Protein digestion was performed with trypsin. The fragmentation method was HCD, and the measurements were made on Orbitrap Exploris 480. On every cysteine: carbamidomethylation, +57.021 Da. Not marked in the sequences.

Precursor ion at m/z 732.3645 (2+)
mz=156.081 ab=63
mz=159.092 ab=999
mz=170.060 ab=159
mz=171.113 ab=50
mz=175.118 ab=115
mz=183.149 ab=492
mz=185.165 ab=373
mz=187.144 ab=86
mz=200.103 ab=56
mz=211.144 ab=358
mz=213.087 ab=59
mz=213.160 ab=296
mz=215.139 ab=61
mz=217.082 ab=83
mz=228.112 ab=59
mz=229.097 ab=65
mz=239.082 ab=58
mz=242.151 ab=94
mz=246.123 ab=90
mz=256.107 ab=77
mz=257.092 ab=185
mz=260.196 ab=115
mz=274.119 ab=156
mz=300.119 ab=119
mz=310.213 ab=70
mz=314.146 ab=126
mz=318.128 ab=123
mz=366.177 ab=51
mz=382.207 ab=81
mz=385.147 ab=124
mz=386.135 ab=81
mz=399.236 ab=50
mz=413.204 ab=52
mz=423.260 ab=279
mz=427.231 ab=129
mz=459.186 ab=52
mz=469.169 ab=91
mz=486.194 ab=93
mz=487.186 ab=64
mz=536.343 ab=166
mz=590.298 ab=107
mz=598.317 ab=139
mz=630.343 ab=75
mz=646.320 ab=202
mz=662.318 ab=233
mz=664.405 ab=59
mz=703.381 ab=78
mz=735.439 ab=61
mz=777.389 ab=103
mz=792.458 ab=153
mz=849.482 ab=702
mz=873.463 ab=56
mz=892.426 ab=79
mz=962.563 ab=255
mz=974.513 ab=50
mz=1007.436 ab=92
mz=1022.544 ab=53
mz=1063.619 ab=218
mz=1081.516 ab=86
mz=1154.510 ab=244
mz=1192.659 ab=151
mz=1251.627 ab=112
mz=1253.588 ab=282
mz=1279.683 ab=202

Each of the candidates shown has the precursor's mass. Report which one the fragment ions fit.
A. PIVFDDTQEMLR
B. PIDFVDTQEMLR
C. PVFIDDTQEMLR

Select A (PIVFDDTQEMLR). How many b and y ions match? 8 for A, 5 for B and 4 for C.

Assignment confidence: near certain
Fragment assignments: 175.118 [y1+]; 777.389 [y6+]; 892.426 [y7+]; 1007.436 [y8+]; 1154.510 [y9+]; 1253.588 [y10+]; 211.144 [b2+]; 310.213 [b3+]; 183.149 [a2+]